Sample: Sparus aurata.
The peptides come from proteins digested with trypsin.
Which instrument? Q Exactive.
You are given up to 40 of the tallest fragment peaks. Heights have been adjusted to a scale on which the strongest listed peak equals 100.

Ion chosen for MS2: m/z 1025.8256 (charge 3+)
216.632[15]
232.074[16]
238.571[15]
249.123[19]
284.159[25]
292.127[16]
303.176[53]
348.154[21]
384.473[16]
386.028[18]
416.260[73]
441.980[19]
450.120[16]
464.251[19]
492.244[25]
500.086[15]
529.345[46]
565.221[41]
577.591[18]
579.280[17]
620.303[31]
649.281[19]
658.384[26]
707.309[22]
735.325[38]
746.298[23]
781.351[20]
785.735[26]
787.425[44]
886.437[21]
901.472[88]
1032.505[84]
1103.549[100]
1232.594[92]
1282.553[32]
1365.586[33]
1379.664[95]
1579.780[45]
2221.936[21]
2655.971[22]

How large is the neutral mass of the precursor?
M = (m/z − 1.00728) × 3 = 3074.455 Da.

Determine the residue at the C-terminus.
R, arginine.

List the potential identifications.
AVTGYQDPYTDATISLFEAMNEELIQR (very high)

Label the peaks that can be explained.
292.127 internal-YQ | 303.176 y2 | 348.154 internal-FEA | 416.260 y3 | 464.251 a5 | 492.244 b5 | 529.345 y4 | 620.303 b6 | 649.281 internal-PYTDAT | 658.384 y5 | 735.325 b7 | 787.425 y6 | 901.472 y7 | 1032.505 y8 | 1103.549 y9 | 1232.594 y10 | 1282.553 b12 | 1365.586 b13-H2O | 1379.664 y11 | 1579.780 y13